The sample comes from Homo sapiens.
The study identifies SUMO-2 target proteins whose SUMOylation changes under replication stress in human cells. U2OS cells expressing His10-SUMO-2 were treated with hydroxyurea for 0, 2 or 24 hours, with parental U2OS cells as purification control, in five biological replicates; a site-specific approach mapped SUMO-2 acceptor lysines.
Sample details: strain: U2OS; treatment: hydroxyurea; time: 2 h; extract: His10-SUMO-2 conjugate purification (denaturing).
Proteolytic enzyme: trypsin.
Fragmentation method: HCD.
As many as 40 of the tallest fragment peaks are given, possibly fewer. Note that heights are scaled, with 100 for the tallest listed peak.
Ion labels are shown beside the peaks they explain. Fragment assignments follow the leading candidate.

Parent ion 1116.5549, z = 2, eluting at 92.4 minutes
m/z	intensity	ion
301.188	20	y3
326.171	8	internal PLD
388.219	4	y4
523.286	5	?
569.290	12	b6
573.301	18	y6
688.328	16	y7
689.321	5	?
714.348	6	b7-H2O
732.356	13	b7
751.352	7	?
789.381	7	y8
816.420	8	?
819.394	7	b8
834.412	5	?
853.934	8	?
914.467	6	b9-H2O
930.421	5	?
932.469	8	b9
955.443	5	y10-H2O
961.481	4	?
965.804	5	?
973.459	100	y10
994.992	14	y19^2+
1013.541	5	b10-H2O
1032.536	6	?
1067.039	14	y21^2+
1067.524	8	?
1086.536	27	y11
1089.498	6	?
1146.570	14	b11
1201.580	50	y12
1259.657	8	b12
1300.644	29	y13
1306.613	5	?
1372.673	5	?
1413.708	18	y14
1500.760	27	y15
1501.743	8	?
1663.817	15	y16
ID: VGSPLDYSLVDLPSTN[+0.9840]GQSPGK (0.99)
PTMs: deamidation on N16 | Formula: C97H154N24O36 | Calculated mass: 2231.0958 Da | Bond coverage: 14 of 21 | Stretches of unproven order: G2-S3, P4-D6, P13-S14, G17-Q18, P20-K22